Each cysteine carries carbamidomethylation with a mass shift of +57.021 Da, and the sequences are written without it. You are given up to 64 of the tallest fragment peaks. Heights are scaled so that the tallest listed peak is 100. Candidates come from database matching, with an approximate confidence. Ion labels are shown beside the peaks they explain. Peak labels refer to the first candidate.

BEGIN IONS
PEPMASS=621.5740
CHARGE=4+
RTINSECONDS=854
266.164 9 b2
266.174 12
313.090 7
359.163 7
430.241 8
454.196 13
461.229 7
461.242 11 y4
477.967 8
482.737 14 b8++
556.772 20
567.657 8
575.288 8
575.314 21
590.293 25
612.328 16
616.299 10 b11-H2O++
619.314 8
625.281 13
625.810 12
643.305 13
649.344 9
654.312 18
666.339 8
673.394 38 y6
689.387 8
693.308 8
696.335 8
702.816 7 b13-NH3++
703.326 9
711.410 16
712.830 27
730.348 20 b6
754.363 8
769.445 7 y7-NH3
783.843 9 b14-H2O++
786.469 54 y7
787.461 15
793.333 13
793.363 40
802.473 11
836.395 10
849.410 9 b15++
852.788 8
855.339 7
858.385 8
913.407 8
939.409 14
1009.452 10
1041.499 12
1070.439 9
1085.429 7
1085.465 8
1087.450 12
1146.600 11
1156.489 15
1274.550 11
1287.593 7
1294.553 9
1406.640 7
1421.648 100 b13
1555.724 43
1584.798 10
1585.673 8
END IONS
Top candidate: HKAEYTPHVDAGDYIIVINAEK - good, 90%
Mods: none | Error: +7.1 ppm | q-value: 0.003 | Precursor neutral mass: 2482.267 Da | Order taken from the database: H1-K2, A3-T6, P7-H8, V9-D13, Y14-I15, V17-I18, N19-K22

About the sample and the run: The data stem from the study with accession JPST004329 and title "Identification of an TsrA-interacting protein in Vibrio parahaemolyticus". The study asks how the small protein TsrA represses the type III secretion system 2 regulator VtrB in Vibrio parahaemolyticus. His-tagged TsrA on Ni-NTA beads was incubated with bacterial lysate, and a co-purifying band of about 17 kDa was cut from an SDS-PAGE gel and identified by LC-MS/MS. Sample details: organism: Vibrio parahaemolyticus; strain: RIMD2210633. Protein cleavage by trypsin.